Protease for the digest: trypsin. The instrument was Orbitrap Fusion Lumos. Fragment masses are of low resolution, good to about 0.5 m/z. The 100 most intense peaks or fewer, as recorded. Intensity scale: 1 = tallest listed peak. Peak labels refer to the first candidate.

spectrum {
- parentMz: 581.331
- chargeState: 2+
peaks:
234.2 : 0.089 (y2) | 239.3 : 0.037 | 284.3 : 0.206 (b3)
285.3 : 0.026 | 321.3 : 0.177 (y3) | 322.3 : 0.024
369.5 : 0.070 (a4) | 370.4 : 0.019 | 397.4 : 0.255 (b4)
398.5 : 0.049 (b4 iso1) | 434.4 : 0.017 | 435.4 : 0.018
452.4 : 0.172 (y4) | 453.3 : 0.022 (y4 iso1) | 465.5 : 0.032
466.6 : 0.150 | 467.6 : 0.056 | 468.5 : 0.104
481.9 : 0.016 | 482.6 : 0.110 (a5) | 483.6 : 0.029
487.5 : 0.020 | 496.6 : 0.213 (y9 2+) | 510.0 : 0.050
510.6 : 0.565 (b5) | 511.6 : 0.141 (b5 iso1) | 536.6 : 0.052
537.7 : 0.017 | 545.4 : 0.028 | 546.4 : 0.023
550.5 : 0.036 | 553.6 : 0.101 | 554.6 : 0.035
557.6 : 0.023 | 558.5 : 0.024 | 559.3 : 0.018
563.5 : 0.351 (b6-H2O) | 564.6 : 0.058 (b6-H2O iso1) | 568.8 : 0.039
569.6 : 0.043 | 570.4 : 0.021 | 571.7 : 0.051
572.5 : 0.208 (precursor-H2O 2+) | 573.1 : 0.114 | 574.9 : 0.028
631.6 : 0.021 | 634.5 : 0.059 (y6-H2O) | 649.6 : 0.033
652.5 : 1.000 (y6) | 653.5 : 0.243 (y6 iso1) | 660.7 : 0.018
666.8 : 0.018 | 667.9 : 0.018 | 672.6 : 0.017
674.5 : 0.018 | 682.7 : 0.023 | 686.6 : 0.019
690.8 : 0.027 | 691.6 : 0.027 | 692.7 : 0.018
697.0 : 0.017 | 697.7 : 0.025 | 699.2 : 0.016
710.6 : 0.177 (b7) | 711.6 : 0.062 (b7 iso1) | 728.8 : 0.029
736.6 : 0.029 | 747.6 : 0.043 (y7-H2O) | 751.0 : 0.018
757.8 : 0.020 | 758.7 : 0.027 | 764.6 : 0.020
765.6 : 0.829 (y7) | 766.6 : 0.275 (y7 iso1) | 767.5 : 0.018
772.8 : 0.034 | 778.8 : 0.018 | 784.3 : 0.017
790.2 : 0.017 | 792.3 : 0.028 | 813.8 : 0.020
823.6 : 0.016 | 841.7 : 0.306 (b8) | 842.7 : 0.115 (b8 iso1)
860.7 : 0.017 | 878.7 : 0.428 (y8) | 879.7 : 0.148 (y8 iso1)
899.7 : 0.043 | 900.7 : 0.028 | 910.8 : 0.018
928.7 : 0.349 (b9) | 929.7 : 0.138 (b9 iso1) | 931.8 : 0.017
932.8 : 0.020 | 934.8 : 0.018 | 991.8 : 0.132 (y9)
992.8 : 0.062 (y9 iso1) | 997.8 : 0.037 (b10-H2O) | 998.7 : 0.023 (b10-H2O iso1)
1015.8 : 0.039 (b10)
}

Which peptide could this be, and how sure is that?
GLLLLAEMSSK (99%)

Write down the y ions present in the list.
y2, y3, y4, y6, y7, y8 and y9.